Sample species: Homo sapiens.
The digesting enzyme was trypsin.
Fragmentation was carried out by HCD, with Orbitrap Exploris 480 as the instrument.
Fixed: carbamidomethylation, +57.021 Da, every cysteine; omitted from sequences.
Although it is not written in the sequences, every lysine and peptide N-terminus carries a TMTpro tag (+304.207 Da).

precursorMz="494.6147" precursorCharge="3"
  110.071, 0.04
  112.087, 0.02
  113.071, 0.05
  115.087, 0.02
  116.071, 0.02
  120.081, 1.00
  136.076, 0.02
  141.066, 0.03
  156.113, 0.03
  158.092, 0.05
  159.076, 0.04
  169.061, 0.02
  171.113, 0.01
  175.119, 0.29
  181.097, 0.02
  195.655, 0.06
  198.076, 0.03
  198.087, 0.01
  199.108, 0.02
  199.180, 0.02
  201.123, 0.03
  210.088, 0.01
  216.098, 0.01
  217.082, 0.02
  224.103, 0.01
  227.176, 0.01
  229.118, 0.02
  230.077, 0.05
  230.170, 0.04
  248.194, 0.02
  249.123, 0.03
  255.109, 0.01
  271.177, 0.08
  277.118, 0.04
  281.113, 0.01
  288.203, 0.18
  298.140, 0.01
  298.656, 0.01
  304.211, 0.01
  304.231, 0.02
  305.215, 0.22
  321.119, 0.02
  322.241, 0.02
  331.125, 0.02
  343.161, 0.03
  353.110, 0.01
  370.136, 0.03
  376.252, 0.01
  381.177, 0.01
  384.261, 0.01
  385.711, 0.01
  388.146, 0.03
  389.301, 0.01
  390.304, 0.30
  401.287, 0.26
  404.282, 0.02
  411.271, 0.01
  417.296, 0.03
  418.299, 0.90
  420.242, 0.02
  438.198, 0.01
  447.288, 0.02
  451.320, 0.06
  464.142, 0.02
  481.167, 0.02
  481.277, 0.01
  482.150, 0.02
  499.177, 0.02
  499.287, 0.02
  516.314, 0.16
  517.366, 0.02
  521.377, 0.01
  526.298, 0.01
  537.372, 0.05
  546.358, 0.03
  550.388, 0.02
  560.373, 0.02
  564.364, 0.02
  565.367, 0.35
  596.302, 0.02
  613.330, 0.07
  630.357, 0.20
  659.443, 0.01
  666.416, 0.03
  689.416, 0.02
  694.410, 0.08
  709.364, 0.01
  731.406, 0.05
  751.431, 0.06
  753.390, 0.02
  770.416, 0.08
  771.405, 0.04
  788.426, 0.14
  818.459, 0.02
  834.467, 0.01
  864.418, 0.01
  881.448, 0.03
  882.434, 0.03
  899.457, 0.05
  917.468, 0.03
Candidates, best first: {"IFEGTNDILR": 0.99}
Mods: only the fixed ones; Elemental formula: C60[13C]7H109N15[15N]2O20; Precursor error: +0.8 ppm; Backbone bonds with an ion: 9 of 9; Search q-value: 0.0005; From protein: Very long-chain specific acyl-CoA dehydrogenase, mitochondrial (ACADVL, P49748); Position in protein: 460-469; Precursor neutral mass: 1480.822 Da
Annotated peaks: 175.12 is y1, 288.20 is y2, 401.29 is y3, 516.31 is y4, 630.36 is y5, 731.41 is y6, 788.43 is y7, 917.47 is y8, 418.30 is b1, 565.37 is b2, 694.41 is b3, 751.43 is b4, 158.09 is y1-NH3, 271.18 is y2-NH3, 384.26 is y3-NH3, 499.29 is y4-NH3, 613.33 is y5-NH3, 770.42 is y7-H2O, 771.41 is y7-NH3, 385.71 is y7-H2O(2+), 899.46 is y8-H2O, 834.47 is b5-H2O, 390.30 is a1, 537.37 is a2, 666.42 is a3, 141.07 is GT-H2O internal, 159.08 is GT internal, 198.09 is TN-H2O internal, 199.18 is IL-CO internal, 201.12 is DI-CO internal, 216.10 is TN internal, 227.18 is IL internal, 229.12 is DI internal, 230.08 is ND internal, 249.12 is FE-CO internal, 277.12 is FE internal, 331.13 is TND internal, 343.16 is NDI internal, 388.15 is GTND internal, 112.09 is immonium R-NH3, 120.08 is immonium F, 305.22 is tag ion